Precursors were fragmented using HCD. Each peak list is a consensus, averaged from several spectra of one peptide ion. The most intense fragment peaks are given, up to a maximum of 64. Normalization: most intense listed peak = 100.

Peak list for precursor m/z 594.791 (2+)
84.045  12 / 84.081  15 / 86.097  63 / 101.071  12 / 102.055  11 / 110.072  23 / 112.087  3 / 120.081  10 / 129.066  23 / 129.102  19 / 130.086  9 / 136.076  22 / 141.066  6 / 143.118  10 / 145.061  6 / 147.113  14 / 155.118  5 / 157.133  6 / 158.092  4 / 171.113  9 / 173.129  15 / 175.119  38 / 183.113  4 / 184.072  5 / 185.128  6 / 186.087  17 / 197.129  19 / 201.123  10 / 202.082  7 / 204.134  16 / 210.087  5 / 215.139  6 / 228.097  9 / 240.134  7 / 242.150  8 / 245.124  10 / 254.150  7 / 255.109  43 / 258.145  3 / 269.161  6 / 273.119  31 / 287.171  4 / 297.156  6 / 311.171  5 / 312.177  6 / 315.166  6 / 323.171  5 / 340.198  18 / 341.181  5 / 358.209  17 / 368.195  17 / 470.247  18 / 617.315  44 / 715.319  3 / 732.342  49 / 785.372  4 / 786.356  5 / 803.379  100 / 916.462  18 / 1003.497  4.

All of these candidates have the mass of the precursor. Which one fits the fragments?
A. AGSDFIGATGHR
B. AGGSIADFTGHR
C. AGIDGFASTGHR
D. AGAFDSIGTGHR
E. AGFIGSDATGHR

AGGSIADFTGHR, listed as B. The matched b and y ions number 4 for A, 11 for B, 5 for C, 4 for D and 4 for E.

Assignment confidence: 0.99
Ions assigned:
  803.379 y7
  86.097 L/I immonium
  732.342 y6
  617.315 y5
  255.109 b4-H2O
  175.119 y1
  273.119 b4
  110.072 H immonium
  129.066 b2
  916.462 y8
  470.247 y4
  368.195 b5-H2O
  186.087 b3
  173.129 int SI-CO
  101.071 a2
  120.081 F immonium
  245.124 a4
  201.123 int SI
  240.134 int GSI-H2O
  202.082 int GGS
  315.166 int GGSI
  312.177 y2
  157.133 int IA-CO
  185.128 int IA
  145.061 int GS
  786.356 y7-NH3
  184.072 int GGS-H2O
  158.092 a3
  785.372 y7-H2O
  183.113 int SI-H2O
  1003.497 y9
  258.145 int GSI
  715.319 y6-NH3
  112.087 R-NH3 immonium